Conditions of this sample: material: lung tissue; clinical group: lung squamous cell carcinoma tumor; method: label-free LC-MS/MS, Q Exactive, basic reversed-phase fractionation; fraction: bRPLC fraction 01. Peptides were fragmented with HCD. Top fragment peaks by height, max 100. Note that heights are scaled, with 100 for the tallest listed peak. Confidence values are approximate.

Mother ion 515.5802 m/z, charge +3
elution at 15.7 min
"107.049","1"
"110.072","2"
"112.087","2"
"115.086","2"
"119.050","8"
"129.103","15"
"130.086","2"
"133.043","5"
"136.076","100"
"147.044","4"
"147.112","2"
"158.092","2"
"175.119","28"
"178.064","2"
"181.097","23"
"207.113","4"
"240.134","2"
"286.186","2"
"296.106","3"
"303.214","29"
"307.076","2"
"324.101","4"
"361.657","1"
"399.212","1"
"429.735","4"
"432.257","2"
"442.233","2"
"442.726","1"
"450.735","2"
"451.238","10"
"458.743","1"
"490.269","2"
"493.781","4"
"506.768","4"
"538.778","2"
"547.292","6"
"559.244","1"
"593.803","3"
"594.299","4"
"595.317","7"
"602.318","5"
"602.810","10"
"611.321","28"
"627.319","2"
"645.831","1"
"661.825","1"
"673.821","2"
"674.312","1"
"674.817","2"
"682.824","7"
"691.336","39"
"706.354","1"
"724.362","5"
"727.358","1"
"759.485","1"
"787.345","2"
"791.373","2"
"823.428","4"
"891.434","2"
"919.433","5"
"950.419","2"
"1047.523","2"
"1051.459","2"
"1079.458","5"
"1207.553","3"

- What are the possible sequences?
  1. YC(+57.02)QNRVEYEKR: high

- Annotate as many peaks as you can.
  m/z 175.119: y1
m/z 303.214: y2
m/z 432.257: y3
m/z 595.317: y4
m/z 724.362: y5
m/z 823.428: y6
m/z 490.269: y7(2+)
m/z 547.292: y8(2+)
m/z 611.321: y9(2+)
m/z 691.336: y10(2+)
m/z 324.101: b2
m/z 361.657: b5(2+)
m/z 950.419: b7
m/z 158.092: y1-NH3
m/z 286.186: y2-NH3
m/z 706.354: y5-H2O
m/z 538.778: y8-NH3(2+)
m/z 602.318: y9-H2O(2+)
m/z 602.810: y9-NH3(2+)
m/z 682.824: y10-NH3(2+)
m/z 296.106: a2
m/z 399.212: QNR internal
m/z 559.244: C(+57.02)QNR internal
m/z 112.087: imm. R-NH3
m/z 133.043: imm. C(cam)
m/z 136.076: imm. Y

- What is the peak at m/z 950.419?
  Ion: b7. m/z: 950.419. Corresponds to the first 7 residues (YCQNRVE), charge 1+.

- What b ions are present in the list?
  b2, b5 and b7.

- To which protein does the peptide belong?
  SUMO-conjugating enzyme UBC9 (UBE2I, P63279), residues 137 to 147.

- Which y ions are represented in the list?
  y1, y2, y3, y4, y5, y6, y7, y8, y9 and y10.